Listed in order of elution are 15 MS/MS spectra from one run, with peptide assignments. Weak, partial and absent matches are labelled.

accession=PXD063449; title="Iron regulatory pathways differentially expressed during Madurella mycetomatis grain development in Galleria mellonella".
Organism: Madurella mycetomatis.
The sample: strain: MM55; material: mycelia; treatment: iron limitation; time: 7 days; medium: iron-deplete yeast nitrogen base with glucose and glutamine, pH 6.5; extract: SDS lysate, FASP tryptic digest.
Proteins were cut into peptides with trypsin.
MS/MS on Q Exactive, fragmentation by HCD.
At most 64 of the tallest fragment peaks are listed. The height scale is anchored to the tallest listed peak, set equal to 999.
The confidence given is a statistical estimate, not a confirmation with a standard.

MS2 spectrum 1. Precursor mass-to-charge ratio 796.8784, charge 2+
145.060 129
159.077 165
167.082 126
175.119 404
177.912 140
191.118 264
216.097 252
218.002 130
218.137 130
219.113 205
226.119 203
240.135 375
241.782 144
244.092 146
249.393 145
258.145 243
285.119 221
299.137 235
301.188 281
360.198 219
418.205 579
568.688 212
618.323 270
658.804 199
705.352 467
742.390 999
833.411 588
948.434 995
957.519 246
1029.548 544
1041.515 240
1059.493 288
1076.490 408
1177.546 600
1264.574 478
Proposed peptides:
* ISGASTQDQSTVGGER (prob. 99%)
Residues whose order the peaks leave open: I1-G3, T6-Q7, G13-E15
Peak labels: 175.119 = y1+, 418.205 = y4+, 618.323 = y6+, 705.352 = y7+, 833.411 = y8+, 948.434 = y9+, 1177.546 = y11+, 1264.574 = y12+, 258.145 = b3+, 1076.490 = b11+, 240.135 = b3-H2O+, 145.060 = int. SG, 159.077 = int. AS, 216.097 = int. QS, 244.092 = int. QD

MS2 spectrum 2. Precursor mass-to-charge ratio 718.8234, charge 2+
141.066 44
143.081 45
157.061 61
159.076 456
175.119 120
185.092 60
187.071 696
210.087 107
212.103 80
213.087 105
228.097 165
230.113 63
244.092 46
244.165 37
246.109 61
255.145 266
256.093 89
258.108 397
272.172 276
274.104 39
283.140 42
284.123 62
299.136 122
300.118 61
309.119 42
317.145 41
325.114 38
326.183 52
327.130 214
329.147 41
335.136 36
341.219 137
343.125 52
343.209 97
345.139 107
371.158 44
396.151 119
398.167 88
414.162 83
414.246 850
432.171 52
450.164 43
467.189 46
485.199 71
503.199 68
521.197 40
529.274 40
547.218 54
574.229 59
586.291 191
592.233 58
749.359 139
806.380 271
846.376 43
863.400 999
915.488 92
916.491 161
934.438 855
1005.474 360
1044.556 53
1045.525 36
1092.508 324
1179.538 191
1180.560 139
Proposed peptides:
* DAASSAAGGYGDAAPR (prob. 99%)
Residues whose order the peaks leave open: D1-A2
Peak labels: 175.119 = y1+, 272.172 = y2+, 343.209 = y3+, 414.246 = y4+, 529.274 = y5+, 586.291 = y6+, 749.359 = y7+, 806.380 = y8+, 863.400 = y9+, 934.438 = y10+, 1005.474 = y11+, 1092.508 = y12+, 1179.538 = y13+, 187.071 = b2+, 258.108 = b3+, 345.139 = b4+, 432.171 = b5+, 255.145 = y2-NH3+, 326.183 = y3-NH3+, 846.376 = y9-NH3+, 327.130 = b4-H2O+, 414.162 = b5-H2O+, 485.199 = b6-H2O+, 159.076 = a2+, 230.113 = a3+, 317.145 = a4+, 143.081 = int. AA, 228.097 = int. ASS-H2O, 244.092 = int. GDA, 246.109 = int. ASS, 335.136 = int. GGYG

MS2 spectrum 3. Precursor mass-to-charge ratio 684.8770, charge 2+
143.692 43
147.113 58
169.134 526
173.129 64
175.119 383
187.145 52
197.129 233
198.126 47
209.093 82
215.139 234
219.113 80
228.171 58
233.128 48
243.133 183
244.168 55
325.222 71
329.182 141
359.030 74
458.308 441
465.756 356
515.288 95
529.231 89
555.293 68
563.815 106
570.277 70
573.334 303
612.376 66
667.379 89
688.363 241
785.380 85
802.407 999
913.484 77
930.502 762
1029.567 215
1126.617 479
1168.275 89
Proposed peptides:
* LEPVKNDDLAVR (prob. 99%)
Residues whose order the peaks leave open: L1-E2, L9-V11
Peak labels: 175.119 = y1+, 458.308 = y4+, 573.334 = y5+, 688.363 = y6+, 802.407 = y7+, 930.502 = y8+, 465.756 = y8++, 1029.567 = y9+, 515.288 = y9++, 1126.617 = y10+, 563.815 = y10++, 243.133 = b2+, 785.380 = y7-NH3+, 913.484 = y8-NH3+, 215.139 = a2+, 169.134 = int. PV-CO, 197.129 = int. PV, 228.171 = int. VK, 325.222 = int. PVK

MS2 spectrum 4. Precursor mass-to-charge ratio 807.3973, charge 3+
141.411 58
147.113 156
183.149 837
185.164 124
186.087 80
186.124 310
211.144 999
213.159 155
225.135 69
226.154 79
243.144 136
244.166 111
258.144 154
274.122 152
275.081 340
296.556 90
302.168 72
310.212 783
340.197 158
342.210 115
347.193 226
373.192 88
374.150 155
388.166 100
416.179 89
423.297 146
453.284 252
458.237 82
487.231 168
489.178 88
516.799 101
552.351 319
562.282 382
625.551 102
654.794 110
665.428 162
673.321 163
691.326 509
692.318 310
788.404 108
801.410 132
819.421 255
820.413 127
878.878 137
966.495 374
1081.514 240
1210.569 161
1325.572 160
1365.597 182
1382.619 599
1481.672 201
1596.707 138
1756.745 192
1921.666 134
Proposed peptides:
* GGKPIVIC[+57.0215]NVGDEDFKESQAEK (prob. 99%)
Residues whose order the peaks leave open: G1-K3, C8-N9, S18-Q19, A20-E21
Peak labels: 147.113 = y1+, 347.193 = y3+, 562.282 = y5+, 691.326 = y6+, 819.421 = y7+, 966.495 = y8+, 1081.514 = y9+, 1210.569 = y10+, 1325.572 = y11+, 1382.619 = y12+, 1481.672 = y13+, 243.144 = b3+, 340.197 = b4+, 453.284 = b5+, 552.351 = b6+, 665.428 = b7+, 258.144 = y2-H2O+, 673.321 = y6-H2O+, 801.410 = y7-H2O+, 654.794 = y11-NH3++, 1365.597 = y12-NH3+, 225.135 = b3-H2O+, 183.149 = int. PI-CO, 185.164 = int. IV-CO, 186.124 = int. GK, 211.144 = int. PI, 213.159 = int. IV, 226.154 = int. KP, 274.122 = int. IC[+57.0215], 275.081 = int. C[+57.0215]N, 310.212 = int. PIV, 373.192 = int. VIC[+57.0215], 374.150 = int. C[+57.0215]NV, 388.166 = int. IC[+57.0215]N, 416.179 = int. ESQA, 423.297 = int. PIVI, 487.231 = int. VIC[+57.0215]N

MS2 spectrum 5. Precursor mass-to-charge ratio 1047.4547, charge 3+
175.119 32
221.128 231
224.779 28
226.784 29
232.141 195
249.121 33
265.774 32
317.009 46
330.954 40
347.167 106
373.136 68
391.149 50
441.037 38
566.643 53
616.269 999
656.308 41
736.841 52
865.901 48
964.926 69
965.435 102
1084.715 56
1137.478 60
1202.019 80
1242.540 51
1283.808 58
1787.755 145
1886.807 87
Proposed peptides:
* TFSSDTVETEDAQEEEAARLEADPGDDGR (prob. 90%)
Residues whose order the peaks leave open: T1-F2, S3-V7, T9-D11, A12-D23, P24-D26
Peak labels: 175.119 = y1+, 232.141 = y2+, 347.167 = y3+, 616.269 = y6+, 964.926 = y18++, 1137.478 = y21++, 1202.019 = y22++, 249.121 = b2+, 1242.540 = y23-H2O++, 221.128 = a2+, 391.149 = int. SSDT, 965.435 = y18++ isotope

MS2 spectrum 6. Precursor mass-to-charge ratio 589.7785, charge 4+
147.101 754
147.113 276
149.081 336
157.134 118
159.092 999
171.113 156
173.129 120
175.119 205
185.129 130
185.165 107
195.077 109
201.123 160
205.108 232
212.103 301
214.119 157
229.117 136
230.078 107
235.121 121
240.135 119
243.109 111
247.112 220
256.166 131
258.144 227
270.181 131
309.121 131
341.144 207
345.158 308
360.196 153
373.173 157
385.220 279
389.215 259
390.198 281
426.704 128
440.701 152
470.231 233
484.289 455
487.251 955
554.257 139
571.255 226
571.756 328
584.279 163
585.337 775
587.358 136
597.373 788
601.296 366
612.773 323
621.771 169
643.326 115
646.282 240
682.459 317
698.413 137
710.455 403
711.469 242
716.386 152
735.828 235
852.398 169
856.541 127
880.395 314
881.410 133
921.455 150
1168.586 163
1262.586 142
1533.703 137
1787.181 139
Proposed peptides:
* MGDWRPHFNTIDWVNPNEK (prob. 99%)
Residues whose order the peaks leave open: M1-R5, P6-H7, F8-N9, I11-D12, W13-V14, N17-E18
Peak labels: 147.113 = y1+, 390.198 = y3+, 487.251 = y4+, 601.296 = y5+, 646.282 = b5+, 880.395 = b7+, 440.701 = b7++, 571.255 = b9++, 621.771 = b10++, 735.828 = b12++, 258.144 = y2-H2O+, 373.173 = y3-NH3+, 470.231 = y4-NH3+, 235.121 = y4-H2O++, 584.279 = y5-NH3+, 612.773 = b10-H2O++, 852.398 = a7+, 341.144 = int. PNE, 159.092 = immonium W

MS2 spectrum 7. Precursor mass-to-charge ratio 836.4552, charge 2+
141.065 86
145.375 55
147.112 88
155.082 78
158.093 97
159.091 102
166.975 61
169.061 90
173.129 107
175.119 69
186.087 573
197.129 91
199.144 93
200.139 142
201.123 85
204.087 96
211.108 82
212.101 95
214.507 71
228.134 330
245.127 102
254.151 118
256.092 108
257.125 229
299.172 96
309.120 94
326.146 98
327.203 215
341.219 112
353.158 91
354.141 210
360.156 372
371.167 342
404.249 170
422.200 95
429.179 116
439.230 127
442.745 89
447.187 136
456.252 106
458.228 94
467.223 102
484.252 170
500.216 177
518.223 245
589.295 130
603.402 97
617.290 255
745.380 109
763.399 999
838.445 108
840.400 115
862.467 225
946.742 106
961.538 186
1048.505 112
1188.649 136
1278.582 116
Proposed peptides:
* ANANIVQVVPFDSAVK (prob. 99%)
Residues whose order the peaks leave open: A1-N2, V6-Q7, P10-D12, S13-V15
Peak labels: 147.112 = y1+, 404.249 = y4+, 763.399 = y7+, 862.467 = y8+, 961.538 = y9+, 186.087 = b2+, 257.125 = b3+, 371.167 = b4+, 484.252 = b5+, 169.061 = b2-NH3+, 353.158 = b4-H2O+, 354.141 = b4-NH3+, 467.223 = b5-NH3+, 158.093 = a2+, 197.129 = int. VP, 199.144 = int. VV, 200.139 = int. NI-CO, 228.134 = int. NI, 245.127 = int. PF, 299.172 = int. ANI, 327.203 = int. NIV, 341.219 = int. IVQ, 360.156 = int. PFD, 447.187 = int. PFDS, 518.223 = int. PFDSA, 617.290 = int. PFDSAV

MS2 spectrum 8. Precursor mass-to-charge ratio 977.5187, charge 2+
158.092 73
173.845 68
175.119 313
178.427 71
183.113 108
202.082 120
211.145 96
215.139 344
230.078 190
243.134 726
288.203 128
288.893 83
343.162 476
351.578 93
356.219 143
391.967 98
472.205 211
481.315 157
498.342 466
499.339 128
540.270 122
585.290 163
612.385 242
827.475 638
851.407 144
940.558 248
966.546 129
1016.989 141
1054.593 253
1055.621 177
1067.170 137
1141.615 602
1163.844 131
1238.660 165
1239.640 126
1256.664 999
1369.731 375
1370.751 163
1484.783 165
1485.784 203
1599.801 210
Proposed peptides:
* IELNDIDSNLSQNPLIR (prob. 99%)
Residues whose order the peaks leave open: I1-E2, D7-S8, S11-Q12, P14-L15
Peak labels: 175.119 = y1+, 288.203 = y2+, 498.342 = y4+, 612.385 = y5+, 827.475 = y7+, 940.558 = y8+, 1054.593 = y9+, 1256.664 = y11+, 1369.731 = y12+, 1484.783 = y13+, 243.134 = b2+, 356.219 = b3+, 585.290 = b5+, 158.092 = y1-NH3+, 481.315 = y4-NH3+, 1238.660 = y11-H2O+, 1239.640 = y11-NH3+, 215.139 = a2+, 202.082 = int. SN, 211.145 = int. PL, 230.078 = int. ND, 343.162 = int. LND, 472.205 = int. ELND, 1485.784 = y13+ isotope

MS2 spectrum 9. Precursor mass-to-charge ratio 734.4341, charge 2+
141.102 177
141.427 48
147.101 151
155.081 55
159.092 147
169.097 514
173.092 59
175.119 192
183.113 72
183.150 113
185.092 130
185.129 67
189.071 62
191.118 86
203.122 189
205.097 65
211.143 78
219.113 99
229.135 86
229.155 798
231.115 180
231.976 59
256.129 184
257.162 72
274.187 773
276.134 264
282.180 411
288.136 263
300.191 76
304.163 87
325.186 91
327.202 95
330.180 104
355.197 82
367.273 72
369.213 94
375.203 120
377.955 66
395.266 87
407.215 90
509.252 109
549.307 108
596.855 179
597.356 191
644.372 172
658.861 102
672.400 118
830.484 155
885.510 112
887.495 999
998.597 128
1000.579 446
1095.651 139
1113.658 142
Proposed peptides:
* VSPALIGSVLAADVR (prob. 90%)
Residues whose order the peaks leave open: V1-A4, G7-V9, L10-D13
Peak labels: 175.119 = y1+, 274.187 = y2+, 644.372 = y6+, 887.495 = y9+, 1000.579 = y10+, 1113.658 = y11+, 355.197 = b4+, 257.162 = y2-NH3+, 1095.651 = y11-H2O+, 169.097 = b2-H2O+, 327.202 = a4+, 256.129 = int. SPA, 282.180 = int. PAL, 300.191 = int. SVL, 369.213 = int. SPAL, 395.266 = int. PALI

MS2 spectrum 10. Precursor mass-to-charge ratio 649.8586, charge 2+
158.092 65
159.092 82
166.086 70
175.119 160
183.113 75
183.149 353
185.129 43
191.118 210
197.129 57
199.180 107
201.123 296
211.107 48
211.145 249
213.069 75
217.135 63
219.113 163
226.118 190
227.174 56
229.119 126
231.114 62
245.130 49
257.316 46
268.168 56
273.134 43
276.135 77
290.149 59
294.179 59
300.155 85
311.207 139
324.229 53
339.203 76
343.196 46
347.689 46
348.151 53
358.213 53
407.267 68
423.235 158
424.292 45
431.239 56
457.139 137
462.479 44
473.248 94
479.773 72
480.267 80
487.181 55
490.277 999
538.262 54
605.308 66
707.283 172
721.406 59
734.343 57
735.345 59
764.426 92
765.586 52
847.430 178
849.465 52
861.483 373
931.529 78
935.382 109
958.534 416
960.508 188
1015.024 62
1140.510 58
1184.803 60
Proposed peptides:
* AGPLLLEDPFAR (prob. 99%)
Residues whose order the peaks leave open: A1-P3, P9-A11
Peak labels: 175.119 = y1+, 490.277 = y4+, 605.308 = y5+, 734.343 = y6+, 847.430 = y7+, 960.508 = y8+, 226.118 = b3+, 339.203 = b4+, 158.092 = y1-NH3+, 473.248 = y4-NH3+, 311.207 = a4+, 268.168 = int. GPL, 324.229 = int. PLL

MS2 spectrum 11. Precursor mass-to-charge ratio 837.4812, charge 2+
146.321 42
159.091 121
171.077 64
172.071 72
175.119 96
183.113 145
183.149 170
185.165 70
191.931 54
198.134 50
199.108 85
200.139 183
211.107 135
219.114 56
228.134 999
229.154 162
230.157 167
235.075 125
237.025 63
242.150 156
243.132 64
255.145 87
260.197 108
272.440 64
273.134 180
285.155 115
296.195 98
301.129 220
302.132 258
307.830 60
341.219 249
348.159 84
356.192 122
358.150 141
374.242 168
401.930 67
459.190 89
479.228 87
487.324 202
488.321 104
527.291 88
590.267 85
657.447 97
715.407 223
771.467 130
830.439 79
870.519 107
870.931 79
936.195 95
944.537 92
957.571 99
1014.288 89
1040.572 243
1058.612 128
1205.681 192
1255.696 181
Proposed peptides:
* LNLQFTSVNGILNIK (prob. 99%)
Residues whose order the peaks leave open: L1-N2, S7-V8, N9-I11, I14-K15
Peak labels: 260.197 = y2+, 374.242 = y3+, 487.324 = y4+, 771.467 = y7+, 957.571 = y9+, 1058.612 = y10+, 1205.681 = y11+, 228.134 = b2+, 341.219 = b3+, 715.407 = y13-NH3++, 211.107 = b2-NH3+, 200.139 = a2+, 285.155 = int. NGI, 356.192 = int. NLQ

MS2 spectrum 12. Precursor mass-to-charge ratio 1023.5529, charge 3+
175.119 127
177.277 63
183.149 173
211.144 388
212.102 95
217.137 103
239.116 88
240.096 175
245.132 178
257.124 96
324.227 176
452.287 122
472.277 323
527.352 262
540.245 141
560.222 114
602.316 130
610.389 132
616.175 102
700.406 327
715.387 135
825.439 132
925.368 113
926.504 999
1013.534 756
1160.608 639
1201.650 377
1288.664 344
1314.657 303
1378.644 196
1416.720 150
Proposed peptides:
* MLLEGTKTDVIPLLQQQFSPEAQNVIR (prob. 90%)
Residues whose order the peaks leave open: M1-L2, L3-I11, P12-Q15, P20-E21, A22-I26
Peak labels: 175.119 = y1+, 700.406 = y6+, 926.504 = y8+, 1013.534 = y9+, 1160.608 = y10+, 1288.664 = y11+, 1416.720 = y12+, 245.132 = b2+, 1201.650 = b11+, 217.137 = a2+, 183.149 = int. IP-CO, 211.144 = int. IP, 257.124 = int. QQ, 324.227 = int. IPL, 452.287 = int. PLLQ, 540.245 = int. PEAQN

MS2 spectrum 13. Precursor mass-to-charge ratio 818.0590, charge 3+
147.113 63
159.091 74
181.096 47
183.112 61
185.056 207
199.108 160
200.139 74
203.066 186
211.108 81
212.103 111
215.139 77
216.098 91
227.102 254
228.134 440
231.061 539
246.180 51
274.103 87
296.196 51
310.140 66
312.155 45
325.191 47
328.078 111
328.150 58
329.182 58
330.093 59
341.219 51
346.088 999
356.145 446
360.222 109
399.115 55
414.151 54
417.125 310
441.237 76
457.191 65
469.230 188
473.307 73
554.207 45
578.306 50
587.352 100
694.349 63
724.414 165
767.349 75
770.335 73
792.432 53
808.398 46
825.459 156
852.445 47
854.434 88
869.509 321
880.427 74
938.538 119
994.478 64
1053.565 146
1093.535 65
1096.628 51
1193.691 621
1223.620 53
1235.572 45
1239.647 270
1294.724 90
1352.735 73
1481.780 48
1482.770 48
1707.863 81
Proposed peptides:
* DDDALNTPEEIWDLTHNINVK (prob. 99%)
Residues whose order the peaks leave open: L5-T7, P8-E9
Peak labels: 147.113 = y1+, 246.180 = y2+, 360.222 = y3+, 473.307 = y4+, 587.352 = y5+, 724.414 = y6+, 825.459 = y7+, 938.538 = y8+, 1053.565 = y9+, 1239.647 = y10+, 1352.735 = y11+, 1481.780 = y12+, 1707.863 = y14+, 854.434 = y14++, 231.061 = b2+, 346.088 = b3+, 417.125 = b4+, 328.078 = b3-H2O+, 399.115 = b4-H2O+, 203.066 = a2+, 181.096 = int. TP-H2O, 199.108 = int. TP, 200.139 = int. LN-CO, 215.139 = int. LT, 216.098 = int. NT, 227.102 = int. PE, 228.134 = int. LN, 310.140 = int. TPE-H2O, 328.150 = int. TPE, 329.182 = int. LNT, 356.145 = int. PEE, 457.191 = int. TPEE, 469.230 = int. PEEI, 770.335 = int. PEEIWD, 159.091 = immonium W, 1482.770 = y12+ isotope

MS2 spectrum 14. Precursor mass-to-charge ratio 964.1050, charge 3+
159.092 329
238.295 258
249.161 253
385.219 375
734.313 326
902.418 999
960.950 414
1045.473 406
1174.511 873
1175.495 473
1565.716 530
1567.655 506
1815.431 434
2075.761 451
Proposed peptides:
* RLDEDTWEEYIDYIFPADDQQTK (prob. 60%)
* anything else (prob. 40%)
Peak labels: 902.418 = y8+, 385.219 = b3+, 1045.473 = b8+, 1174.511 = b9+, 159.092 = immonium W

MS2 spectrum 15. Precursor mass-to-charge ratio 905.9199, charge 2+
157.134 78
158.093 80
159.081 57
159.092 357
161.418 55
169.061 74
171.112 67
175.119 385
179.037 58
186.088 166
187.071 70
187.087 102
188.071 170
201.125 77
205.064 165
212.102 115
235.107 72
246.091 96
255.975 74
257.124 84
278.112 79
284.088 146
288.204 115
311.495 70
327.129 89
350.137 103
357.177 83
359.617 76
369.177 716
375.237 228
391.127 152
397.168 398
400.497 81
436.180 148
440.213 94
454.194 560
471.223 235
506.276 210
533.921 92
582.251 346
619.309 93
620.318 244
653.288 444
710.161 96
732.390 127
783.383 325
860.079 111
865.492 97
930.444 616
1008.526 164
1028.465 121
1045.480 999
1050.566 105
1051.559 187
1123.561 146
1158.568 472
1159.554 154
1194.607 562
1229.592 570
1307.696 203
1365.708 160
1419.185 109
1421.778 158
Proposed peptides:
* [-17.0265]-QGDLGQAIDFYNMSLR (prob. 90%)
Residues whose order the peaks leave open: Q1-G2
Peak labels: 175.119 = y1+, 288.204 = y2+, 375.237 = y3+, 506.276 = y4+, 620.318 = y5+, 783.383 = y6+, 930.444 = y7+, 1045.480 = y8+, 1158.568 = y9+, 1229.592 = y10+, 169.061 = b2+, 284.088 = b3+, 397.168 = b4+, 454.194 = b5+, 582.251 = b6+, 653.288 = b7+, 1028.465 = b10+, 158.093 = y1-NH3+, 436.180 = b5-H2O+, 369.177 = a4+, 171.112 = int. LG, 186.088 = int. GQ, 201.125 = int. SL, 246.091 = int. NM, 257.124 = int. GQA, 278.112 = int. YN
Another precursor seems to contribute: M[+15.9949]GADLIADYIISEVER, 2+, precursor 905.95. Ions: 205.064 = b2+, 391.127 = b4+, 619.309 = y5+, 732.390 = y6+, 1123.561 = y9+, 1194.607 = y10+